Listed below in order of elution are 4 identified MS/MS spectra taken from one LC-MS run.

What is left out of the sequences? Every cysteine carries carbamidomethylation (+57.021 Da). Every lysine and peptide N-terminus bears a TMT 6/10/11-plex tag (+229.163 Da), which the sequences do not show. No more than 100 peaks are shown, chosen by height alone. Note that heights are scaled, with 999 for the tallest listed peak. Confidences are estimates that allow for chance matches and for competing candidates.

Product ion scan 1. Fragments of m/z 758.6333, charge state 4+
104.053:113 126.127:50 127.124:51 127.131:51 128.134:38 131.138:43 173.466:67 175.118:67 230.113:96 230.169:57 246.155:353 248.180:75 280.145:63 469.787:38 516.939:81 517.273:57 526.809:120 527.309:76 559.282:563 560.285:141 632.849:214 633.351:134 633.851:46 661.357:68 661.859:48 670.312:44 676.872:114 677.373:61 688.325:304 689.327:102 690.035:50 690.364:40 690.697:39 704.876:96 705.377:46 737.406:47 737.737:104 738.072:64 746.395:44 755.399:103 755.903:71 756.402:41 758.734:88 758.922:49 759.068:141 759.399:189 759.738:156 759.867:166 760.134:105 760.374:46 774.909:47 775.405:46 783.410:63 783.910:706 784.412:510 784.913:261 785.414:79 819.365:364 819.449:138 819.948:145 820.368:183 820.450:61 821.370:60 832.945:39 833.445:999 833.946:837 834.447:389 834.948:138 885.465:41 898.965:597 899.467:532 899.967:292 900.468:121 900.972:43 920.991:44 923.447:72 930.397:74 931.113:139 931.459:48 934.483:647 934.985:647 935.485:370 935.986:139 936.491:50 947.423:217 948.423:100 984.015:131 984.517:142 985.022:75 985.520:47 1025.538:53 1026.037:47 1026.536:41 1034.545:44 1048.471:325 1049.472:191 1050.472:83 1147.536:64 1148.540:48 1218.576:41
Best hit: STYKNPDGSTGVM[Oxidation]AVTQMEPTDAR with an M+1 precursor [strong]
Matched intensity: 58%
Labelled peaks: y1 = 175.118, y2 = 246.155, y5 = 559.282, y5(2+) = 280.145, y6 = 688.325, y7 = 819.365, y8 = 947.423, y9 = 1048.471, y10 = 1147.536, y11 = 1218.576, b4(2+) = 469.787, b5(2+) = 526.809, b7(2+) = 632.849, b8(2+) = 661.357, b9(2+) = 704.876, b10(2+) = 755.399, b11(2+) = 783.910, b12(2+) = 833.445, y6-H2O = 670.312, y8-NH3 = 930.397, b10-H2O(2+) = 746.395, b11-H2O(2+) = 774.909, int(TQ) = 230.113, M immonium = 104.053, whole tag = 230.169, tag reporter = 126.127, tag reporter = 127.124, tag reporter = 127.131, tag reporter = 128.134, tag reporter = 131.138, b5(2+) iso1 = 527.309, y5 iso1 = 560.285, b7(2+) iso1 = 633.351, b7(2+) iso2 = 633.851, b8(2+) iso1 = 661.859, y6 iso1 = 689.327, b9(2+) iso1 = 705.377, b10(2+) iso1 = 755.903, b10(2+) iso2 = 756.402, b11-H2O(2+) iso1 = 775.405, b11(2+) iso1 = 784.412, b11(2+) iso2 = 784.913, b11(2+) iso3 = 785.414, y7 iso1 = 820.368, y7 iso2 = 821.370, b12(2+) iso1 = 833.946, b12(2+) iso2 = 834.447, b12(2+) iso3 = 834.948, y8 iso1 = 948.423, y9 iso1 = 1049.472, y9 iso2 = 1050.472, y10 iso1 = 1148.540

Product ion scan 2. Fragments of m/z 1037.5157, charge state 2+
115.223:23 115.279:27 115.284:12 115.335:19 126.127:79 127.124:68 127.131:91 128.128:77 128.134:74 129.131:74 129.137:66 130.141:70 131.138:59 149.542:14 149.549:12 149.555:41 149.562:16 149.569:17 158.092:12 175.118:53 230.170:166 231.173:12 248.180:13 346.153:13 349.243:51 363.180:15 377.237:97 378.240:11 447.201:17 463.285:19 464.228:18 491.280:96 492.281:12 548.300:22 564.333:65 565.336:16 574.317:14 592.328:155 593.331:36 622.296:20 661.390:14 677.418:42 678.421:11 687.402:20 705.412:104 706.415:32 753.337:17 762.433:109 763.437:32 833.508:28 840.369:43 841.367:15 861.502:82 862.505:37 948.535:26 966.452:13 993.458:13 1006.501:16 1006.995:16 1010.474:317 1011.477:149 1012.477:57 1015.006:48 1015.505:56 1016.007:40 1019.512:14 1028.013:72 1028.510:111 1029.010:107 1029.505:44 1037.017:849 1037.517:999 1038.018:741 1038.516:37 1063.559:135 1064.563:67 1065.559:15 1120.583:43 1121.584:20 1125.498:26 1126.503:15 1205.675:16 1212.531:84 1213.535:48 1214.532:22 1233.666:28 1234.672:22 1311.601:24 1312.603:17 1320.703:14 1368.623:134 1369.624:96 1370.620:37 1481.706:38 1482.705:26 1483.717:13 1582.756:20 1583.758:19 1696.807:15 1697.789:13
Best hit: FNTIGVSDGISMGTTGMR with an M+1 precursor [very strong]
Matched intensity: 94% | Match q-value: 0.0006
Labelled peaks: y1 = 175.118, y3 = 363.180, y4 = 464.228, y6 = 622.296, y7 = 753.337, y8 = 840.369, y10 = 1010.474, y11 = 1125.498, y12 = 1212.531, y13 = 1311.601, y14 = 1368.623, y15 = 1481.706, y16 = 1582.756, y17 = 1696.807, b1 = 377.237, b2 = 491.280, b3 = 592.328, b4 = 705.412, b5 = 762.433, b6 = 861.502, b7 = 948.535, b8 = 1063.559, b9 = 1120.583, b10 = 1233.666, b11 = 1320.703, y1-NH3 = 158.092, y3-NH3 = 346.153, y4-NH3 = 447.201, b3-H2O = 574.317, b4-H2O = 687.402, a1 = 349.243, a2 = 463.285, a3 = 564.333, a4 = 677.418, a6 = 833.508, a10 = 1205.675, prec-H2O(2+) = 1028.013, prec-NH3(2+) = 1028.510, prec(2+) = 1037.017, whole tag = 230.170, tag reporter = 126.127, tag reporter = 127.124, tag reporter = 127.131, tag reporter = 128.128, tag reporter = 128.134, tag reporter = 129.131, tag reporter = 129.137, tag reporter = 130.141, tag reporter = 131.138, whole tag iso1 = 231.173, b1 iso1 = 378.240, b2 iso1 = 492.281, a3 iso1 = 565.336, b3 iso1 = 593.331, a4 iso1 = 678.421, b4 iso1 = 706.415, b5 iso1 = 763.437, y8 iso1 = 841.367, b6 iso1 = 862.505, y10 iso1 = 1011.477, y10 iso2 = 1012.477, prec-NH3(2+) iso1 = 1029.010, prec-NH3(2+) iso2 = 1029.505, prec(2+) iso1 = 1037.517, prec(2+) iso2 = 1038.018, prec(2+) iso3 = 1038.516, b8 iso1 = 1064.563, b8 iso2 = 1065.559, b9 iso1 = 1121.584, y11 iso1 = 1126.503, y12 iso1 = 1213.535, y12 iso2 = 1214.532, b10 iso1 = 1234.672, y13 iso1 = 1312.603, y14 iso1 = 1369.624, y14 iso2 = 1370.620, y15 iso1 = 1482.705, y15 iso2 = 1483.717, y16 iso1 = 1583.758

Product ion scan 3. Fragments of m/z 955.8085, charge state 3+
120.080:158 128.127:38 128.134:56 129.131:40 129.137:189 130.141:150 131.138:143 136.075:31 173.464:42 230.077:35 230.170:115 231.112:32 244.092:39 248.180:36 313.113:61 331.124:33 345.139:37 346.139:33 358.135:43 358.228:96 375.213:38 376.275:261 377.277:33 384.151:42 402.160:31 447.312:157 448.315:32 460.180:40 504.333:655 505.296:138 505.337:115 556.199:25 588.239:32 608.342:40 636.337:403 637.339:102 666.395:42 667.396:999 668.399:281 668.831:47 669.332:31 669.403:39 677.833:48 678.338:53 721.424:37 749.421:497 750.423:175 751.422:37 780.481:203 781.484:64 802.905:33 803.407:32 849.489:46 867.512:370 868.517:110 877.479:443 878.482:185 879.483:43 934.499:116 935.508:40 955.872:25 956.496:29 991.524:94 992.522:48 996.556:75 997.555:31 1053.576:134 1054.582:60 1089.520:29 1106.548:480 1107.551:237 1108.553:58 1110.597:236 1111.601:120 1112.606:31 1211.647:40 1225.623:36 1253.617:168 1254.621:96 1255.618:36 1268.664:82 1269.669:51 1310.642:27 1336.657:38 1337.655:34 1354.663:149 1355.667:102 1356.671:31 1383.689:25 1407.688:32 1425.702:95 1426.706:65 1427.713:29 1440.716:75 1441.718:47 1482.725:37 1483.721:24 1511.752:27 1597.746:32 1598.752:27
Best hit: QFMIQGGDFTAGN[Deamidated]GTGGESIYGAK [strong]
Matched intensity: 93%
Labelled peaks: y1 = 376.275, y2 = 447.312, y3 = 504.333, y4 = 667.396, y5 = 780.481, y6 = 867.512, y7 = 996.556, y8 = 1053.576, y9 = 1110.597, y10 = 1211.647, y11 = 1268.664, y12 = 1383.689, y13 = 1440.716, y14 = 1511.752, b1 = 358.228, b2 = 505.296, b3 = 636.337, b4 = 749.421, b5 = 877.479, b6 = 934.499, b7 = 991.524, b8 = 1106.548, b9 = 1253.617, b10 = 1354.663, b11 = 1425.702, b12 = 1482.725, b13 = 1597.746, b8-NH3 = 1089.520, b10-H2O = 1336.657, b11-H2O = 1407.688, a3 = 608.342, a4 = 721.424, a5 = 849.489, a9 = 1225.623, int(GGD) = 230.077, int(AGN[Deamidated]) = 244.092, int(GN[Deamidated]GT) = 331.124, int(TAGN[Deamidated]) = 345.139, int(QGGD) = 358.135, F immonium = 120.080, Y immonium = 136.075, whole tag = 230.170, tag reporter = 128.127, tag reporter = 128.134, tag reporter = 129.131, tag reporter = 129.137, tag reporter = 130.141, tag reporter = 131.138, y1 iso1 = 377.277, y2 iso1 = 448.315, y3 iso1 = 505.337, b3 iso1 = 637.339, y4 iso1 = 668.399, y4 iso2 = 669.403, b4 iso1 = 750.423, b4 iso2 = 751.422, y5 iso1 = 781.484, y6 iso1 = 868.517, b5 iso1 = 878.482, b5 iso2 = 879.483, b6 iso1 = 935.508, b7 iso1 = 992.522, y7 iso1 = 997.555, y8 iso1 = 1054.582, b8 iso1 = 1107.551, b8 iso2 = 1108.553, y9 iso1 = 1111.601, y9 iso2 = 1112.606, b9 iso1 = 1254.621, b9 iso2 = 1255.618, y11 iso1 = 1269.669, b10-H2O iso1 = 1337.655, b10 iso1 = 1355.667, b10 iso2 = 1356.671, b11 iso1 = 1426.706, b11 iso2 = 1427.713, y13 iso1 = 1441.718, b12 iso1 = 1483.721, b13 iso1 = 1598.752

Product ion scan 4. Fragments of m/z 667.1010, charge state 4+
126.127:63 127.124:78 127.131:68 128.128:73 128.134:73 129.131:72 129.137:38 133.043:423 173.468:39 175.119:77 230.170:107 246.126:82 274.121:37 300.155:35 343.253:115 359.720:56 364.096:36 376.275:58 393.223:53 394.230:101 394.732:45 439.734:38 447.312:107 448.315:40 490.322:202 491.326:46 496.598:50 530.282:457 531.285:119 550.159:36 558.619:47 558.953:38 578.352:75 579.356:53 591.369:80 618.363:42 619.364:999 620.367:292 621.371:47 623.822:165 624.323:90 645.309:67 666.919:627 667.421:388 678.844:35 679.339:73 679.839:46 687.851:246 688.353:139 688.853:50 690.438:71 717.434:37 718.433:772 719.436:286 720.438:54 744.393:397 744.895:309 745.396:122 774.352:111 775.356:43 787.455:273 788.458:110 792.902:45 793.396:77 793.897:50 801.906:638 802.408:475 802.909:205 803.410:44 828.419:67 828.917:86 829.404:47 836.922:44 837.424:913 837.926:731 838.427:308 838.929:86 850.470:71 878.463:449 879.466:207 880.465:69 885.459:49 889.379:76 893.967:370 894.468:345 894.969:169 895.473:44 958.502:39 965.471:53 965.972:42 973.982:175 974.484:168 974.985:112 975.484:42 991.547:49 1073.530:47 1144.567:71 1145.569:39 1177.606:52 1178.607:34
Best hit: IFEVCLADLQKDEDHAFR with an M+1 precursor [very strong]
Matched intensity: 84% | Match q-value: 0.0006
Labelled peaks: y1 = 175.119, y3 = 393.223, y4 = 530.282, y5 = 645.309, y6 = 774.352, y7 = 889.379, y8(2+) = 623.822, y9(2+) = 687.851, y10(2+) = 744.393, y10(3+) = 496.598, y11(2+) = 801.906, y12(2+) = 837.424, y12(3+) = 558.619, y13(2+) = 893.967, y14(2+) = 973.982, b1 = 343.253, b2 = 490.322, b3 = 619.364, b4 = 718.433, b5 = 878.463, b6 = 991.547, b8 = 1177.606, y9-H2O(2+) = 678.844, y9-NH3(2+) = 679.339, y11-H2O(2+) = 792.902, y11-NH3(2+) = 793.396, y12-H2O(2+) = 828.419, y12-NH3(2+) = 828.917, y13-NH3(2+) = 885.459, y14-NH3(2+) = 965.471, a3 = 591.369, a4 = 690.438, a5 = 850.470, int(CL-CO) = 246.126, int(CL) = 274.121, int(LAD) = 300.155, C(cam) immonium = 133.043, whole tag = 230.170, tag reporter = 126.127, tag reporter = 127.124, tag reporter = 127.131, tag reporter = 128.128, tag reporter = 128.134, tag reporter = 129.131, tag reporter = 129.137, b2 iso1 = 491.326, y4 iso1 = 531.285, y12(3+) iso1 = 558.953, b3 iso1 = 620.367, b3 iso2 = 621.371, y8(2+) iso1 = 624.323, y9-NH3(2+) iso1 = 679.839, y9(2+) iso1 = 688.353, y9(2+) iso2 = 688.853, b4 iso1 = 719.436, b4 iso2 = 720.438, y10(2+) iso1 = 744.895, y10(2+) iso2 = 745.396, y6 iso1 = 775.356, y11-NH3(2+) iso1 = 793.897, y11(2+) iso1 = 802.408, y11(2+) iso2 = 802.909, y11(2+) iso3 = 803.410, y12(2+) iso1 = 837.926, y12(2+) iso2 = 838.427, y12(2+) iso3 = 838.929, b5 iso1 = 879.466, b5 iso2 = 880.465, y13(2+) iso1 = 894.468, y13(2+) iso2 = 894.969, y13(2+) iso3 = 895.473, y14-NH3(2+) iso1 = 965.972, y14(2+) iso1 = 974.484, y14(2+) iso2 = 974.985, y14(2+) iso3 = 975.484, b8 iso1 = 1178.607

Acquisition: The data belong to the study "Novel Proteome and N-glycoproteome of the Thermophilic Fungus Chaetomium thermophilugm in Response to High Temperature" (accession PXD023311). Species sampled: Thermochaetoides thermophila. Experimental condition: strain: CGMCC 3.17990; material: mycelium; medium: CCM medium; time: 3 days growth; temperature: 30, 50 and 55 °C mixed in one TMT set; fraction: 18. The peptides come from proteins digested with trypsin. Which instrument and fragmentation? Q Exactive Plus and HCD.